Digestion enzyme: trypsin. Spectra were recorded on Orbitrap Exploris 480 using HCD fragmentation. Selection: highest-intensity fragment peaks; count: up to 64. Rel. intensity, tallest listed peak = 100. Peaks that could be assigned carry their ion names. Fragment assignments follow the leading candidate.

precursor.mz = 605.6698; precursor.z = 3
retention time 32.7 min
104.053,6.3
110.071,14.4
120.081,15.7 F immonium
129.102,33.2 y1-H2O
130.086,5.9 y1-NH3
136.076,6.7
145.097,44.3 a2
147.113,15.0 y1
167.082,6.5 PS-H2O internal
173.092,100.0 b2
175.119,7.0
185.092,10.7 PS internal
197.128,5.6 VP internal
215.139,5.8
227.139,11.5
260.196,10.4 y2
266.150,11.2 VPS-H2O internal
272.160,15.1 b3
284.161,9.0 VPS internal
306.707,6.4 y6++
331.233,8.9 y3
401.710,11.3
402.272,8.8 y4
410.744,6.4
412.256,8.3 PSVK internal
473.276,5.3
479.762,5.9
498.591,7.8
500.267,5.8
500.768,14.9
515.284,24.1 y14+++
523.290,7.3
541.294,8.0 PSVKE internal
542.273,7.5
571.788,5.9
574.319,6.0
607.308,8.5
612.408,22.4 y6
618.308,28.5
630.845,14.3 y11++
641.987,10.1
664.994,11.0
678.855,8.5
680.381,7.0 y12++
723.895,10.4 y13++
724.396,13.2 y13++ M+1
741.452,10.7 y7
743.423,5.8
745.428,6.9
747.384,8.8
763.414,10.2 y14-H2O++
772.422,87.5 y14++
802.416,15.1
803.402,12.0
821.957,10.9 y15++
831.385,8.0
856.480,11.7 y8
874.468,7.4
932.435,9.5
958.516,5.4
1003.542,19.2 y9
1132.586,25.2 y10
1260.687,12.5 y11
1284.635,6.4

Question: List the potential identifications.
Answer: TAVPSVKEFDEPLAALK
Confidence: very strong, 99%